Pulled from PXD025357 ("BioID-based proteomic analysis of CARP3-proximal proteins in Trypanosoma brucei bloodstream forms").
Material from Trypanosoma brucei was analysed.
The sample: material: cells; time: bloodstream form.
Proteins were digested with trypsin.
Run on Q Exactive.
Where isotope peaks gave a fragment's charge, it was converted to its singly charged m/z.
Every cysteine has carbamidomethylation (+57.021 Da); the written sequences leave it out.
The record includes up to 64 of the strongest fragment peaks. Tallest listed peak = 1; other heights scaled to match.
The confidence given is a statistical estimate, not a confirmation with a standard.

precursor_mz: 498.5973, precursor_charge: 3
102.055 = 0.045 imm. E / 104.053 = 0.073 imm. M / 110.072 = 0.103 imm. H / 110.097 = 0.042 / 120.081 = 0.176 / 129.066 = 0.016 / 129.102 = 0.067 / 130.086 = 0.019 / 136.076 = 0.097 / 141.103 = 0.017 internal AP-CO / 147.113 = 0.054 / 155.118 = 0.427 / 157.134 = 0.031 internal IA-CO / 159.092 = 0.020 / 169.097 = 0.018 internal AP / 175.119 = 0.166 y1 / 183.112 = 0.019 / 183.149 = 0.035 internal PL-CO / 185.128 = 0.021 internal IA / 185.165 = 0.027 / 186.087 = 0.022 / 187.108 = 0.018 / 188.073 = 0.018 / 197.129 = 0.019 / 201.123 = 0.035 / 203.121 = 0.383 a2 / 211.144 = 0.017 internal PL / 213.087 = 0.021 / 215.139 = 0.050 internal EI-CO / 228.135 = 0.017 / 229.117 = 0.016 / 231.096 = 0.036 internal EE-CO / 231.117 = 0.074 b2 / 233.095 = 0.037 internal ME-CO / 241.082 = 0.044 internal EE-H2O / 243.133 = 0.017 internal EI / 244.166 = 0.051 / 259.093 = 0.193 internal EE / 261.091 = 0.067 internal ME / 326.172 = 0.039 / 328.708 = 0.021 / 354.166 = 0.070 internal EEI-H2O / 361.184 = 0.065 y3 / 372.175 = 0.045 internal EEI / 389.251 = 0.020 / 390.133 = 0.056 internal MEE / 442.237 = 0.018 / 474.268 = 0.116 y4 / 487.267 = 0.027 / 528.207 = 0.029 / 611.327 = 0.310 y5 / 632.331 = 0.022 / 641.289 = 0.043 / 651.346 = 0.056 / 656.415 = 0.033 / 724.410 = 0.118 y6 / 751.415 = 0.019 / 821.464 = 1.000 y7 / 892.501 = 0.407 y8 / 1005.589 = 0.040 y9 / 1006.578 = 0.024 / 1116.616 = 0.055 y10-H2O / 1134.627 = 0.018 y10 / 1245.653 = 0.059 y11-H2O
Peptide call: VMEEIAPLHLADR
Chance of being right: 99%
Next best: none close
Modified residues: none
Error: -0.5 ppm
Explained intensity: 71%
Bonds covered: 10 of 12
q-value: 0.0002
Source protein: NGG1 interacting factor 3-like (Tb11.02.5000, Q384V6)
Organism: Trypanosoma brucei
Stretches of unproven order: V1-M2, A11-D12